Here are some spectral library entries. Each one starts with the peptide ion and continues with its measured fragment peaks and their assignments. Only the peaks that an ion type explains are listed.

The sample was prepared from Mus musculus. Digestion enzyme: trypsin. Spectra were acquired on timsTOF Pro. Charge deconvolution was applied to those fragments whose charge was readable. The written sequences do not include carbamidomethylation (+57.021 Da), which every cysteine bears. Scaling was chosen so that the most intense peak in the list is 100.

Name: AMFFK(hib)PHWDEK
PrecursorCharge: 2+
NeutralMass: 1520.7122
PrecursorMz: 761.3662
mz_values: [350.157, 497.219, 509.279, 577.261, 683.364, 711.355, 714.323, 793.367, 811.373, 1025.511, 1172.578, 1246.567, 1319.641, 1450.686, 1521.722]
intensity_values: [3.3, 1.2, 1.6, 3.1, 3.0, 7.2, 2.7, 1.1, 31.2, 7.6, 7.4, 1.2, 15.2, 4.2, 100.0]
label: ["b3", "b4", "int. FFK(hib)", "y4", "a5", "b5", "y5", "y6-H2O", "y6", "y7", "y8", "b9", "y9", "y10", "parent"]
Reliability: probable, 90%

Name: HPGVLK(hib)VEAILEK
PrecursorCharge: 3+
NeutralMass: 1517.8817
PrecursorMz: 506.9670
mz_values: [351.710, 359.712, 391.201, 409.251, 473.775, 504.293, 509.290, 557.324, 573.358, 690.430, 702.396, 718.420, 801.471, 1017.577]
intensity_values: [19.2, 24.1, 13.9, 22.6, 25.3, 46.0, 20.8, 16.2, 25.8, 16.7, 38.6, 31.9, 100.0, 14.6]
label: ["y6 2+", "b6 2+", "b4", "b7 2+", "b8 2+", "b5", "b9 2+", "b10-NH3 2+", "y5", "a6", "y6", "b6", "y7", "b9"]
Reliability: probable, 90%

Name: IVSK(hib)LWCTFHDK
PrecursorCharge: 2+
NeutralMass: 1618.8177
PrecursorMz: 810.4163
mz_values: [399.199, 496.306, 627.403, 660.829, 801.914, 807.343, 993.422, 1106.510, 1389.669, 1407.666, 1506.734, 1619.821]
intensity_values: [2.5, 1.9, 2.3, 2.0, 2.9, 4.6, 8.9, 4.8, 1.9, 21.0, 4.9, 100.0]
label: ["y3", "b4-H2O", "b5", "y9 2+", "parent-NH3 2+", "y6", "y7", "y8", "y10-H2O", "y10", "y11", "parent"]
Reliability: probable, 90%

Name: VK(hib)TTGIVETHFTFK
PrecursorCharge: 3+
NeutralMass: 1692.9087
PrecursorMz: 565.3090
mz_values: [314.204, 395.223, 415.251, 455.229, 542.301, 573.317, 668.399, 686.402, 780.403, 909.444, 1008.512, 1178.615, 1279.665, 1362.703, 1380.714, 1576.838, 1594.850, 1693.916]
intensity_values: [4.1, 1.4, 2.4, 2.2, 3.3, 2.0, 1.7, 4.1, 1.5, 8.0, 9.4, 9.6, 6.2, 3.8, 45.7, 1.9, 17.6, 100.0]
label: ["b2", "y3", "b3", "y7 2+", "y4", "b5", "b6-H2O", "b6", "y6", "y7", "y8", "y10", "y11", "y12-H2O", "y12", "y13-H2O", "y13", "parent"]
Reliability: probable, 90%